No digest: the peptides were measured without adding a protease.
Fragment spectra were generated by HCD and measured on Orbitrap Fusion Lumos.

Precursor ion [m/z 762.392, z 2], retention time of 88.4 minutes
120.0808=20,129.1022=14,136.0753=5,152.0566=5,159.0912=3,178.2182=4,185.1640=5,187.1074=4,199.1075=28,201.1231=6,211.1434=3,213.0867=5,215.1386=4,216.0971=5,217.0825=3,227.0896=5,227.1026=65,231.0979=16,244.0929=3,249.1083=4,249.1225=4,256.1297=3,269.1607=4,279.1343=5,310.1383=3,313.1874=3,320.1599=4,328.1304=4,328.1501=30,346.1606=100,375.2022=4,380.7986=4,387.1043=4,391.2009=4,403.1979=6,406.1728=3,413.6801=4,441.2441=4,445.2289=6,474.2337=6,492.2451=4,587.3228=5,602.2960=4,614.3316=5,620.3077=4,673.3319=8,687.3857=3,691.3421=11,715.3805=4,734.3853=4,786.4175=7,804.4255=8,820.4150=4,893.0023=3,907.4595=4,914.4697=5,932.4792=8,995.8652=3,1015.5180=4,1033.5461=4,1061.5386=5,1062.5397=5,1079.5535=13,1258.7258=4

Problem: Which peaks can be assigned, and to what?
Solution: 249.1083 (y2 +ET); 346.1606 (y3 +P); 445.2289 (y4 +V); 492.2451 (b5); 620.3077 (b6 +Q); 691.3421 (b7 +A); 804.4255 (b8 +L); 932.4792 (b9 +Q); 1079.5535 (b10 +F); 231.0979 (y2-H2O); 328.1501 (y3-H2O); 1015.5180 (y9-NH3); 256.1297 (b3-H2O); 403.1979 (b4-H2O); 474.2337 (b5-H2O); 602.2960 (b6-H2O); 673.3319 (b7-H2O); 786.4175 (b8-H2O); 914.4697 (b9-H2O); 1061.5386 (b10-H2O); 199.1075 (int(PE-CO)); 227.1026 (int(PE)); 249.1225 (int(TF)); 313.1874 (int(QAL)); 320.1599 (int(ATF)); 375.2022 (int(QFV)); 391.2009 (int(ATFA)); 441.2441 (int(QALQ)); 120.0808 (immonium F); 1062.5397 (b10-H2O M+1)

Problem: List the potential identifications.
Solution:
- TATFAQALQFVPET, probability 99%

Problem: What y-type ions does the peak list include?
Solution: y2, y3 and y4.

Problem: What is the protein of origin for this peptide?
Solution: Cytochrome b-c1 complex subunit 1, mitochondrial (UQCRC1, P31930), residues 35 to 48.

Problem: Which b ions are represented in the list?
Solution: b5, b6, b7, b8, b9 and b10.

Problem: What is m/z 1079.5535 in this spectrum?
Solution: m/z 1079.5535 = b10; the first 10 residues (TATFAQALQF), charge 1+.